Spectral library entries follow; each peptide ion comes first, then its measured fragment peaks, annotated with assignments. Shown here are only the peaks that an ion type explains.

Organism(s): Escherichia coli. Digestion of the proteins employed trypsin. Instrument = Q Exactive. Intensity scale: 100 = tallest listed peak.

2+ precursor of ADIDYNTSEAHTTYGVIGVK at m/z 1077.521
[
* 159.0763=5.3 [a(2)+]
* 187.0714=30.0 [b(2)+]
* 201.1236=3.9 [int. DI-CO]
* 216.0979=13.4 [int. NT]
* 229.1175=27.9 [int. DI]
* 246.1818=23.0 [y(2)+]
* 251.1023=9.5 [int. DY-CO]
* 272.1596=4.7 [a(3)+]
* 278.1135=5.3 [int. YN]
* 279.0970=10.2 [int. DY]
* 300.1542=19.4 [b(3)+]
* 303.2028=100.0 [y(3)+]
* 344.1448=13.7 [int. DID]
* 393.1395=9.1 [int. DYN]
* 397.1734=5.8 [b(4)-H2O+]
* 415.1825=66.7 [b(4)+]
* 416.2867=66.1 [y(4)+]
* 494.1912=5.8 [int. DYNT]
* 515.3556=4.1 [y(5)+]
* 550.2516=17.1 [a(5)+]
* 572.3768=36.7 [y(6)+]
* 578.2473=23.9 [b(5)+]
* 692.2867=12.2 [b(6)+]
* 735.4392=21.6 [y(7)+]
* 776.3087=4.6 [b(7)-NH3+]
* 793.3298=9.9 [b(7)+]
* 836.4872=32.2 [y(8)+]
* 937.5331=43.4 [y(9)+]
* 946.4163=4.9 [b(18)-NH3++]
* 992.3850=4.0 [b(9)-NH3+]
* 1056.5962=4.7 [y(10)-H2O+]
* 1074.5938=42.7 [y(10)+]
* 1145.6312=43.8 [y(11)+]
* 1217.5126=14.7 [b(11)+]
* 1256.6643=4.2 [y(12)-H2O+]
* 1274.6692=23.7 [y(12)+]
* 1318.5530=9.7 [b(12)+]
* 1361.7020=43.6 [y(13)+]
* 1462.7561=30.9 [y(14)+]
* 1576.7926=30.9 [y(15)+]
* 1639.6949=11.4 [b(15)+]
* 1710.7677=4.6 [a(16)+]
* 1738.7531=13.2 [b(16)+]
* 1739.7682=22.0 [b(16)+ isotope]
* 1851.8202=9.8 [b(17)+]
]
ID confidence: very high

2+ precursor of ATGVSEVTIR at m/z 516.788
[
* 72.0814=53.2 [immonium V]
* 74.0607=45.7 [immonium T]
* 84.0449=3.1 [immonium E-H2O]
* 86.0970=25.8 [immonium L/I]
* 129.1022=56.0 [int. GV-CO]
* 145.0970=67.1 [a(2)+]
* 155.0813=20.4 [b(2)-H2O+]
* 157.0971=11.0 [int. GV]
* 158.0923=3.6 [y(1)-NH3+]
* 159.0764=7.3 [int. TG]
* 173.0919=56.1 [b(2)+]
* 175.1188=23.6 [y(1)+]
* 187.1077=2.8 [int. VS]
* 187.1435=5.9 [int. TI-CO]
* 189.0871=2.9 [int. SE-CO]
* 197.1282=5.3 [int. TI-H2O]
* 212.1027=57.9 [b(3)-H2O+]
* 215.1389=6.8 [int. TI]
* 217.0820=6.6 [int. SE]
* 230.1134=16.8 [b(3)+]
* 240.1341=2.9 [int. TGV-H2O]
* 244.1294=3.2 [int. GVS]
* 258.1440=4.9 [int. TGV]
* 271.1758=2.7 [y(2)-NH3+]
* 288.2029=4.2 [y(2)+]
* 301.1868=26.5 [a(4)+]
* 329.1810=7.0 [b(4)+]
* 372.2253=2.6 [y(3)-NH3+]
* 389.2512=14.2 [y(3)+]
* 488.3189=21.2 [y(4)+]
* 617.3618=18.6 [y(5)+]
* 686.3806=3.4 [y(6)-H2O+]
* 704.3924=100.0 [y(6)+]
* 803.4620=10.1 [y(7)+]
* 860.4827=57.3 [y(8)+]
]
ID confidence: very high

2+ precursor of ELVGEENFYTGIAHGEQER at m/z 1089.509
[
* 158.0918=3.1 [y(1)-NH3+]
* 175.1192=39.8 [y(1)+]
* 187.0715=18.1 [int. GE]
* 215.1382=52.1 [a(2)+]
* 225.1225=4.9 [b(2)-H2O+]
* 243.1336=64.1 [b(2)+]
* 244.0925=5.7 [int. EN]
* 259.0917=4.0 [int. EE]
* 286.1386=21.2 [int. VGE]
* 304.1607=4.4 [y(2)+]
* 316.1134=16.9 [int. GEE]
* 324.1923=11.1 [b(3)-H2O+]
* 342.2016=4.9 [b(3)+]
* 381.2137=12.5 [b(4)-H2O+]
* 391.1619=3.2 [int. ENF]
* 399.2239=4.6 [b(4)+]
* 415.1834=6.6 [int. VGEE]
* 430.1563=10.7 [int. GEEN]
* 432.2199=18.0 [y(3)+]
* 500.2706=4.5 [a(5)+]
* 510.2562=14.8 [b(5)-H2O+]
* 528.2695=4.3 [b(5)+]
* 561.2614=4.9 [y(4)+]
* 618.2828=86.0 [y(5)+]
* 657.3075=5.1 [b(6)+]
* 754.3307=4.3 [b(7)-NH3+]
* 755.3407=74.6 [y(6)+]
* 771.3517=5.5 [b(7)+]
* 826.3787=100.0 [y(7)+]
* 900.4088=16.6 [b(8)-H2O+]
* 918.4222=6.2 [b(8)+]
* 939.4662=12.9 [y(8)+]
* 996.4836=64.5 [y(9)+]
* 1081.4830=7.0 [b(9)+]
* 1097.5322=83.3 [y(10)+]
* 1260.5934=70.5 [y(11)+]
* 1407.6659=29.7 [y(12)+]
* 1521.7064=25.5 [y(13)+]
* 1650.7446=20.4 [y(14)+]
* 1836.8099=17.3 [y(16)+]
]
ID confidence: very high